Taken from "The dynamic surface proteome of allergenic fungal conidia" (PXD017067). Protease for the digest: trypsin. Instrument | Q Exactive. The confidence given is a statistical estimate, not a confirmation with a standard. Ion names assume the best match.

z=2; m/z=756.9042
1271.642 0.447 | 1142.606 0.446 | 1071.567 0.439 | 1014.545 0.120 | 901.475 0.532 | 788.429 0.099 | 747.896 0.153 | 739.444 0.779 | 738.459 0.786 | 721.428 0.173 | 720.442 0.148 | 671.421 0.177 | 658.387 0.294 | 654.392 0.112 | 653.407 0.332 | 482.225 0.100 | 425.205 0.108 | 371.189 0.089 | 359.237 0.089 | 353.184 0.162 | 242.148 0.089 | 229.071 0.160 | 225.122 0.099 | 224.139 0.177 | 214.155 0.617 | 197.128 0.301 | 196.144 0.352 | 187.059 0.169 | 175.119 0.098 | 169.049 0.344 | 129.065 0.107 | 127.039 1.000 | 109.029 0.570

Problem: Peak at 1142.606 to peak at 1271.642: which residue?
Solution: A residue mass of 129.043, that of glutamate (E), matches the observed gap of 129.036.

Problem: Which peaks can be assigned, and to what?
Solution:
ion	m/z
a2	214.155
y8	901.475
y12	1271.642
y11	1142.606
y10	1071.567
y6	658.387
b2-18	224.139
b3-18	353.184
precursor-18^2+	747.896
y9	1014.545
b4-17	425.205
int. AG	129.065
b5-17	482.225
b2-17	225.122
y1	175.119
b3	371.189
y3	359.237
b2	242.148

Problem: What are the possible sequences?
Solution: QIEAGLNEAVELAR, 0.99

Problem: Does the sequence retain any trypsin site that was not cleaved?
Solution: There are none.